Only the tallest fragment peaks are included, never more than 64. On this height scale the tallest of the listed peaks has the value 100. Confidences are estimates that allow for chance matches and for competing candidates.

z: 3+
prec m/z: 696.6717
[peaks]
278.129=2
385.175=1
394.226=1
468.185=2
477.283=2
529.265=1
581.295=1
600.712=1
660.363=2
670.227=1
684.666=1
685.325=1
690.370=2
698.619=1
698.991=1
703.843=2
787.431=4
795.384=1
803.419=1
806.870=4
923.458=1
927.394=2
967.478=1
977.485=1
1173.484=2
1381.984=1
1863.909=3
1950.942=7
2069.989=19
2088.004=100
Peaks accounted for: y6 (690.37); y7 (787.43); y7^2 (394.23); y10^2 (581.30); y13^2 (703.84); y18 (1863.91); y19 (1950.94); b8^2 (385.18); b12 (1173.48); b16^2 (806.87); y18-H2O^2 (923.46); y19-NH3^2 (967.48); b5-H2O (468.19); parent (2088.00)
Putative IDs:
* HSSSSPVSGTMDKPVDLSTR (0.90)
Mods: none
Calculated mass: 2086.9953 Da
Precursor error: -1.0 ppm
Protein match: E3 SUMO-protein ligase RanBP2 (Ranbp2, Q9ERU9)
Location: 2637-2656
Taxon: Mus musculus
Measured neutral mass: 2086.993 Da
Residues the ladder does not order: S3-V7, G9-T10, M11-D12, V15-D16, L17-R20

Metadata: The sample analysed here came from Mus musculus. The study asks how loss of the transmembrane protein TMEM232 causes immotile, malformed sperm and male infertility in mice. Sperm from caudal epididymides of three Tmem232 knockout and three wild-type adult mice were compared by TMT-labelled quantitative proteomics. Peptides were generated by digestion with trypsin. Instrument: timsTOF Pro. Fragments with a clear isotope pattern were recalculated as singly charged ions.